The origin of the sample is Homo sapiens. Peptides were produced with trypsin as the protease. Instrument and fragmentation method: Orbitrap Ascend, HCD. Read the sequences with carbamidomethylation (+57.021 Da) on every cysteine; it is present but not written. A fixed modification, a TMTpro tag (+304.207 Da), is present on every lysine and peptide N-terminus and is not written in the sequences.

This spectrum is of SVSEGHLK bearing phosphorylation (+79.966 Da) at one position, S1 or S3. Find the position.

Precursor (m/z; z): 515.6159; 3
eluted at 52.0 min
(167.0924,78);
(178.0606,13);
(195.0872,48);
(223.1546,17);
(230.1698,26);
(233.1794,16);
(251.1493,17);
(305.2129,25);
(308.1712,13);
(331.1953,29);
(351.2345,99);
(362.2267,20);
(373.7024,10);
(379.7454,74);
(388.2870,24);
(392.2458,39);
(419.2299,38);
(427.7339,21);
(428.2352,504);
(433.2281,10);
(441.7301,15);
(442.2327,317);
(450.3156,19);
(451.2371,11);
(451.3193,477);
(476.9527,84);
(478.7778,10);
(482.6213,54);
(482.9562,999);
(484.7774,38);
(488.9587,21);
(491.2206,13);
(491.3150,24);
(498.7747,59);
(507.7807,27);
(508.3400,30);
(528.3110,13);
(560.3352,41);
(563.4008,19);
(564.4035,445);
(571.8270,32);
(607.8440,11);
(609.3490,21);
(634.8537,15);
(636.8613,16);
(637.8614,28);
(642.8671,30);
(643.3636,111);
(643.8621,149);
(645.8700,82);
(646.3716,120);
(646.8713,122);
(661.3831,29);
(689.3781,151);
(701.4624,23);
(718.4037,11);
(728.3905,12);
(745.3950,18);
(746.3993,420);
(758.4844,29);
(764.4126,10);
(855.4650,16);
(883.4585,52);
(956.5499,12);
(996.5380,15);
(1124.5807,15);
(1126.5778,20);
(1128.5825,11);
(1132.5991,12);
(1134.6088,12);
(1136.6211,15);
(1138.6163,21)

Result: site S3, SVS(ph)EGHLK. It is S3, and not S1, that fits b1 at 392.2458 and b2 at 491.3150.

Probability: 99%
Ion assignments: 167.0924 (internal GH-28) | 195.0872 (internal GH) | 223.1546 (internal HL-28) | 251.1493 (internal HL) | 305.2129 (intact tag) | 308.1712 (internal GHL) | 351.2345 (y3^2+) | 379.7454 (y4^2+) | 392.2458 (b1) | 442.2327 (b6-98^2+) | 451.3193 (y1) | 478.7778 (y6-98^2+) | 482.9562 (precursor-98^3+) | 491.2206 (b6^2+) | 491.3150 (b2) | 498.7747 (b7-98^2+) | 528.3110 (y7-98^2+) | 560.3352 (b3-98) | 564.4035 (y2) | 689.3781 (b4-98) | 701.4624 (y3) | 746.3993 (b5-98) | 758.4844 (y4) | 883.4585 (b6-98) | 956.5499 (y6-98) | 996.5380 (b7-98)